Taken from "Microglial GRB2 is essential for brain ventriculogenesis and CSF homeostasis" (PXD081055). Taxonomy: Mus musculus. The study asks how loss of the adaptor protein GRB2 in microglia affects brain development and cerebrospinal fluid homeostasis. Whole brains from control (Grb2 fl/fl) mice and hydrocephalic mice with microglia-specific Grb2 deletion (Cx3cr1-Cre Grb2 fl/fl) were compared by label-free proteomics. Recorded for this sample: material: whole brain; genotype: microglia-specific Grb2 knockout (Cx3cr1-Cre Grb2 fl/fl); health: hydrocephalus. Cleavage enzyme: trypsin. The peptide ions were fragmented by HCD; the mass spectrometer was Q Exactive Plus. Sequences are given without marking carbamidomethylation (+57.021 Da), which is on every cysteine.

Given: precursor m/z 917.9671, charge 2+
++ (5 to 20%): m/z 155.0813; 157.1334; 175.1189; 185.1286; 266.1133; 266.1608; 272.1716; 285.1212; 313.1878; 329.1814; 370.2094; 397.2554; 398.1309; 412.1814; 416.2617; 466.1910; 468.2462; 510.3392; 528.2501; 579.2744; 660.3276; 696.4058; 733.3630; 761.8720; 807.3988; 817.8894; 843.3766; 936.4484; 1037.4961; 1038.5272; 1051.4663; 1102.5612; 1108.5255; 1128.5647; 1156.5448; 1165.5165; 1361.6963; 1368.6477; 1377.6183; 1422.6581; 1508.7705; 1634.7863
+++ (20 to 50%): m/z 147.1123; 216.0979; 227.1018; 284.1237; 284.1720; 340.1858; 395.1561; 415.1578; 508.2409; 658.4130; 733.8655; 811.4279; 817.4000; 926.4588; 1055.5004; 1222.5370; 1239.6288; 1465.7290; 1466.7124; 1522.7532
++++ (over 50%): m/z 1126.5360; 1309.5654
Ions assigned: {"147.1123": "y1", "284.1720": "y2", "397.2554": "y3", "510.3392": "y4", "696.4058": "y6", "811.4279": "y7", "926.4588": "y8", "1055.5004": "y9", "528.2501": "y9++", "1126.5360": "y10", "1239.6288": "y11", "1465.7290": "y13", "733.3630": "y13++", "1522.7532": "y14", "761.8720": "y14++", "185.1286": "b2", "313.1878": "b3", "370.2094": "b4", "266.1608": "y2-H2O", "1037.4961": "y9-H2O", "1108.5255": "y10-H2O", "817.4000": "y15-NH3++", "579.2744": "b6-NH3", "157.1334": "a2", "155.0813": "internal-GP", "227.1018": "internal-PE", "266.1133": "internal-GPE-H2O", "284.1237": "internal-GPE", "340.1858": "internal-PEL", "412.1814": "internal-QGPE", "733.8655": "y13++ isotope"}
First choice: LAQGPELAEDDADLLHK
Confidence: 0.99
Runners-up: nothing close
Matched intensity: 56% | Backbone bonds with an ion: 13 of 16 | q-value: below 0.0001 | Protein: Actin-binding protein WASF1 (Wasf1, Q8R5H6) | Position in protein: 207-223 | Protein's organism: Mus musculus | Observed mass: 1833.920 Da | Stretches of unproven order: L1-A2, P5-E6, A12-D13